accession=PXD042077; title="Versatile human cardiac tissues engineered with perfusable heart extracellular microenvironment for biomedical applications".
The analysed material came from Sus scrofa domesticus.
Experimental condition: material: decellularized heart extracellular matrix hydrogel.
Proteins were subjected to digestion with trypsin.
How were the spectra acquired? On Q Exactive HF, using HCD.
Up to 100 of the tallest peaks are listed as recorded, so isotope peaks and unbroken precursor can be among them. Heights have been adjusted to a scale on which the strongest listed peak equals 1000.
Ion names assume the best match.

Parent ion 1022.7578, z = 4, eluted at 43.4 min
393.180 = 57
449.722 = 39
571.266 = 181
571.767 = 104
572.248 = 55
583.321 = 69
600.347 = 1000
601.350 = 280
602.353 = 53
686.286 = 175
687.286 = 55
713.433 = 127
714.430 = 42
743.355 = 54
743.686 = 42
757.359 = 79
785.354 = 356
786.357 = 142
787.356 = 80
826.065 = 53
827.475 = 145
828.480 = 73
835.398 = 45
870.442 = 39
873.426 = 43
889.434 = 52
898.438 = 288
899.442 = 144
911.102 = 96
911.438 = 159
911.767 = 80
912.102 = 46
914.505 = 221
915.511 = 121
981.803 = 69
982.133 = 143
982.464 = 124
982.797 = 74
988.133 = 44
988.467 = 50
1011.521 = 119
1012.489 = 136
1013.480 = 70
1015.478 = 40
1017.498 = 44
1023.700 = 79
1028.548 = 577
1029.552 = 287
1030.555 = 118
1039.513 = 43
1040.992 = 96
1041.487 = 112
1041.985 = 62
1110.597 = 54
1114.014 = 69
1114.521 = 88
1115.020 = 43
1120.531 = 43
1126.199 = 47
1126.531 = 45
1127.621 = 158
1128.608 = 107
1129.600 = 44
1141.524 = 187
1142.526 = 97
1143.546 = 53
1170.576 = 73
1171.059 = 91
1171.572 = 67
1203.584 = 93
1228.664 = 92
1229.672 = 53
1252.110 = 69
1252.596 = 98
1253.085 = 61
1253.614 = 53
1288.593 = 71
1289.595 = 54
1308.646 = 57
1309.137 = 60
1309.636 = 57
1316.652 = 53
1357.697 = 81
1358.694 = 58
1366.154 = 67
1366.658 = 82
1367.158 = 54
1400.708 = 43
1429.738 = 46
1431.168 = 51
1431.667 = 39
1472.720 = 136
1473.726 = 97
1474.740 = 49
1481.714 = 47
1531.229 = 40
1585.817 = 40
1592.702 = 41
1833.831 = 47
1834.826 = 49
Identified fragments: 600.347 (y5), 713.433 (y6), 827.475 (y7), 914.505 (y8), 1028.548 (y9), 1127.621 (y10), 1228.664 (y11), 1357.697 (y12), 1472.720 (y13), 1585.817 (y14), 1400.708 (y24++), 572.248 (b4), 686.286 (b5), 785.354 (b6), 393.180 (b6++), 898.438 (b7), 449.722 (b7++), 1012.489 (b8), 1141.524 (b9), 571.266 (b9++), 1288.593 (b10), 1833.831 (b15), 1114.014 (b18++), 1170.576 (b19++), 1252.110 (b20++), 1308.646 (b21++), 1366.154 (b22++), 911.102 (b22+++), 583.321 (y5-NH3), 1011.521 (y9-NH3), 1110.597 (y10-NH3), 1040.992 (b17-H2O++), 757.359 (a6), 870.442 (a7), 571.767 (b9++ isotope), 601.350 (y5 isotope), 602.353 (y5 2nd isotope), 687.286 (b5 isotope), 714.430 (y6 isotope), 786.357 (b6 isotope), 787.356 (b6 2nd isotope), 828.480 (y7 isotope), 899.442 (b7 isotope), 911.438 (b22+++ isotope), 911.767 (b22+++ 2nd isotope), 912.102 (b22+++ 3rd isotope), 915.511 (y8 isotope), 1029.552 (y9 isotope), 1030.555 (y9 2nd isotope), 1041.487 (b17-H2O++ isotope), 1041.985 (b17-H2O++ 2nd isotope), 1114.521 (b18++ isotope), 1115.020 (b18++ 2nd isotope), 1142.526 (b9 isotope), 1229.672 (y11 isotope), 1289.595 (b10 isotope), 1309.137 (b21++ isotope), 1309.636 (b21++ 2nd isotope), 1358.694 (y12 isotope), 1366.658 (b22++ isotope), 1367.158 (b22++ 2nd isotope), 1473.726 (y13 isotope), 1474.740 (y13 2nd isotope), 1834.826 (b15 isotope)
Proposed peptide: (cam)-RDNENVINEFSSELEKHQLYIDETVNSNIPTNLR, 0.45; alternatively RD(cam)NENVINEFSSELEKHQLYIDETVNSNIPTNLR, 0.10